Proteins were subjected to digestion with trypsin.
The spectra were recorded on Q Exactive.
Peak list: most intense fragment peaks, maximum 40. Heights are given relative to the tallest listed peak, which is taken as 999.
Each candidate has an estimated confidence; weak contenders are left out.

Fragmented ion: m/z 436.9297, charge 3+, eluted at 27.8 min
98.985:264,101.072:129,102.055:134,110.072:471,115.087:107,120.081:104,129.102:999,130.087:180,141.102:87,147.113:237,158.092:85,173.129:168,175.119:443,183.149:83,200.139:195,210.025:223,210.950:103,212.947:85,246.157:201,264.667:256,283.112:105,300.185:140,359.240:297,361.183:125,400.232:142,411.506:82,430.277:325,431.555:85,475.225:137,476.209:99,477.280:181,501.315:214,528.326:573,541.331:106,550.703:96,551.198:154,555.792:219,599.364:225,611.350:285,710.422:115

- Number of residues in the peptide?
  It has 12 residues.

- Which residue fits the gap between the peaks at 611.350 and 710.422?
  The gap amounts to 99.072; the matching residue is valine (V) at residue mass 99.068.

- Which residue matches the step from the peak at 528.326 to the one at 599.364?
  A difference of 71.038 is observed; it matches alanine (A), residue mass 71.037.

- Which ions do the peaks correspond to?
  147.113 = y1 +K, 528.326 = y4 +PQR, 264.667 = y4++, 599.364 = y5 +A, 300.185 = y5++, 477.280 = y9++, 541.331 = y10++ +K, 611.350 = b6, 710.422 = b7 +V, 129.102 = y1-H2O, 130.087 = y1-NH3, 200.139 = a2, 101.072 = immonium Q

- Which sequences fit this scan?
  NLKPSAVAPQRK
Est. probability: 99%
Other possibilities: n/a

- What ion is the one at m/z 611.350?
  Ion b6 is the peak at m/z 611.350: the first 6 residues (NLKPSA), charge 1+.

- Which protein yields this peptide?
  Exportin-6 (XPO6, Q96QU8, Homo sapiens), residues 764 to 775.

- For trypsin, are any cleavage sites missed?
  Total missed: 1 (after R11).